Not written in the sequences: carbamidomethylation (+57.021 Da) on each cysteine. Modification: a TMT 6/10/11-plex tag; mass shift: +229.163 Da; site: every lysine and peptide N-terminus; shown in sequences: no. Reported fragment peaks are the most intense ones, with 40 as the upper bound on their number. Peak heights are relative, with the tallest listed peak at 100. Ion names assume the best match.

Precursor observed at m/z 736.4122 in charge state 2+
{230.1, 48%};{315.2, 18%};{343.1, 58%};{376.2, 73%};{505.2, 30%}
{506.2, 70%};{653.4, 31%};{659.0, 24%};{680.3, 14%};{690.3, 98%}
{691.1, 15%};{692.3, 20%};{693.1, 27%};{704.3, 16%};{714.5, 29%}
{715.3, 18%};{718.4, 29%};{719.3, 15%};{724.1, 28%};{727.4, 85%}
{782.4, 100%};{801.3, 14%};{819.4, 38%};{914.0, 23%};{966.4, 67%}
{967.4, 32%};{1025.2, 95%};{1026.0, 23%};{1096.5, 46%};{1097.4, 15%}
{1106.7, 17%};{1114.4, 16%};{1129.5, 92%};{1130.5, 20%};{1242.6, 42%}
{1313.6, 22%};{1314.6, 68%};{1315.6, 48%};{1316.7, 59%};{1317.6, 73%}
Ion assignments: y1 = 376.2 | y2 = 505.2 | y4 = 690.3 | y5 = 819.4 | y6 = 966.4 | y7 = 1129.5 | b1 = 343.1 | b2 = 506.2 | b3 = 653.4 | b4 = 782.4 | b7 = 1096.5 | y5-H2O = 801.3 | a1 = 315.2 | precursor-H2O++ = 727.4 | y4 isotope = 691.1 | b7 isotope = 1097.4 | y7 isotope = 1130.5
Call: LYFEGQEK
Probability: 99%
PTMs: only the fixed ones
Molecular formula: C63[13C]8H108N12[15N]2O19
Theoretical neutral mass: 1470.8124 Da
Error: -1.8 ppm
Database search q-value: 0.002
Taxon: Homo sapiens
Cleavage: one end was not made by the enzyme
Residues the ladder does not order: G5-Q6

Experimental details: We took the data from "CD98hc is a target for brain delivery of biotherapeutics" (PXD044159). organism=Homo sapiens. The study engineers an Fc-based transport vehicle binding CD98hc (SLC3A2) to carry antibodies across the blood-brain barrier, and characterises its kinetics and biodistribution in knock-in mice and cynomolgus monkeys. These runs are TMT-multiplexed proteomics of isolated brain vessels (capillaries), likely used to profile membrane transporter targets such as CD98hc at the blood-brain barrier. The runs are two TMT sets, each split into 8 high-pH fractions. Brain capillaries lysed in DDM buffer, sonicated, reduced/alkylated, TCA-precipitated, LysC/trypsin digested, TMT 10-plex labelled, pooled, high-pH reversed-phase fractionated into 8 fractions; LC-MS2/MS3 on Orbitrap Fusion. Proteins were digested with trypsin. Fragmentation by CID; spectra measured on Orbitrap Fusion. The fragment scans are low resolution (about ±0.5 m/z).